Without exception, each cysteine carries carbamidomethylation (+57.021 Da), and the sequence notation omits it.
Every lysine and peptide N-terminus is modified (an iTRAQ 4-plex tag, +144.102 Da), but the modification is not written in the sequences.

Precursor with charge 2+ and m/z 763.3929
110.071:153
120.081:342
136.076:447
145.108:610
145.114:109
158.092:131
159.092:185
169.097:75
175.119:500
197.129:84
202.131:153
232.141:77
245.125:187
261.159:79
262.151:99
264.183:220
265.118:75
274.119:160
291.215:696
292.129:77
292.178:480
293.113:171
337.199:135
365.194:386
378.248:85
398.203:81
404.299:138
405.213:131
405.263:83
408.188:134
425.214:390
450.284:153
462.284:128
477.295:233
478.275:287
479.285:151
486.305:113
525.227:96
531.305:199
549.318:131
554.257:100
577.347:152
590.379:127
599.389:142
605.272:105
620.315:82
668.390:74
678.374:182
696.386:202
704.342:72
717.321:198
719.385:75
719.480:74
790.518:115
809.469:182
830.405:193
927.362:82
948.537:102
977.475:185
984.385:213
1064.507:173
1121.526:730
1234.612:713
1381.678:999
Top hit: FLGSFLYEYSR, 99%
Molecular formula: C71[13C]3H104N15[15N]O19 | Error: -1.5 ppm | Cleavages seen: 10 of 10 | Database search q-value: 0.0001 | Protein: Albumin (ALB, P02769) | Position in protein: 349-359 | Termini: one end was not made by the enzyme
Peak annotations: [(120.081, "imm. F"), (136.076, "imm. Y"), (145.108, "cleaved tag"), (158.092, "y1-NH3"), (175.119, "y1"), (245.125, "y2-NH3"), (261.159, "internal FL"), (262.151, "y2"), (264.183, "a1"), (265.118, "internal YE-CO"), (274.119, "internal GSF-H2O"), (292.129, "internal GSF"), (292.178, "b1"), (293.113, "internal YE"), (405.213, "internal LGSF"), (405.263, "b2"), (408.188, "y3-NH3"), (425.214, "y3"), (462.284, "b3"), (531.305, "b4-H2O"), (549.318, "b4"), (554.257, "y4"), (668.390, "a5"), (678.374, "b5-H2O"), (696.386, "b5"), (717.321, "y5"), (809.469, "b6"), (830.405, "y6"), (977.475, "y7"), (1064.507, "y8"), (1121.526, "y9"), (1234.612, "y10")]

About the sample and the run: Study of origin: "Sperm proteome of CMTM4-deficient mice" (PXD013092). The sample was taken from Mus musculus. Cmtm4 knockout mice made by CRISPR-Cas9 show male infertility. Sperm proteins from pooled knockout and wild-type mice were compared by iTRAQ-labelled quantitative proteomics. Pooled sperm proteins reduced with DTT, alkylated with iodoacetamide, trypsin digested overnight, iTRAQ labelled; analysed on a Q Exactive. Experimental condition: material: sperm; itraq mix: Cmtm4 knockout and wild type. Digestion: trypsin. The mass spectrometer used for acquisition was Q Exactive.